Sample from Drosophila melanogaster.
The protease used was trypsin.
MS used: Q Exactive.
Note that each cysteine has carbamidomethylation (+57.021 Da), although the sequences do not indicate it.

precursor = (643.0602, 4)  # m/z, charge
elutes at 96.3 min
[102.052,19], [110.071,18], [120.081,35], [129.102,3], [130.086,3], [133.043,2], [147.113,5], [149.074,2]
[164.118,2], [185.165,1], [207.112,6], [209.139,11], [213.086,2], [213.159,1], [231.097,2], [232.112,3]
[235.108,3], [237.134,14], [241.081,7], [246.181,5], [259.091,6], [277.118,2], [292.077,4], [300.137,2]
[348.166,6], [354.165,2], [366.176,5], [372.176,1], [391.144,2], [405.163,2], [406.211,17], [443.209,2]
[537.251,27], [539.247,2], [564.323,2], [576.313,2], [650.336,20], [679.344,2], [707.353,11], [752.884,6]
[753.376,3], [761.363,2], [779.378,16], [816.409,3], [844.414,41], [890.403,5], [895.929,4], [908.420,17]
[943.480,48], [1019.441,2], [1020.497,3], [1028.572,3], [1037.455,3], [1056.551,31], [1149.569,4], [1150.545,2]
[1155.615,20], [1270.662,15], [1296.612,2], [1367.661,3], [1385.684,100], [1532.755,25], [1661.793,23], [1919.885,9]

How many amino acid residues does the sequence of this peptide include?
The peptide has 21 residues.

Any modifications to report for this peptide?
None to report.

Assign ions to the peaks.
y1 at 147.11; y2 at 246.18; y3 at 406.21; y4 at 537.25; y5 at 650.34; y6 at 779.38; y7 at 908.42; y8 at 1037.46; b2 at 237.13; b3 at 366.18; b5 at 576.31; b6 at 707.35; b7 at 844.41; b8 at 943.48; b11 at 1270.66; b12 at 1385.68; b13 at 1532.76; b14 at 1661.79; b15(2+) at 895.93; b16 at 1919.89; y1-H2O at 129.10; y1-NH3 at 130.09; y6-H2O at 761.36; y7-H2O at 890.40; b3-H2O at 348.17; a2 at 209.14; internal VI-CO at 185.17; internal VI at 213.16; internal EE-CO at 231.10; internal EE-H2O at 241.08; internal EE at 259.09; internal FE at 277.12; internal MC at 292.08; internal EEI-H2O at 354.17; internal EEI at 372.18; internal MCV at 391.14; internal IMC at 405.16; imm H at 110.07; imm F at 120.08; imm C(cam) at 133.04

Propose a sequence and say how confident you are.
HVEPLMHVIVDDFEEEIMCVK (99%)

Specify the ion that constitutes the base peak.
At m/z 1385.684: b12, corresponding to the first 12 residues (HVEPLMHVIVDD), charge 1+.

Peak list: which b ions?
b2, b3, b5, b6, b7, b8, b11, b12, b13, b14, b15 and b16.

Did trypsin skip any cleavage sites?
Missed cleavages: none.

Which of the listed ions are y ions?
y1, y2, y3, y4, y5, y6, y7 and y8.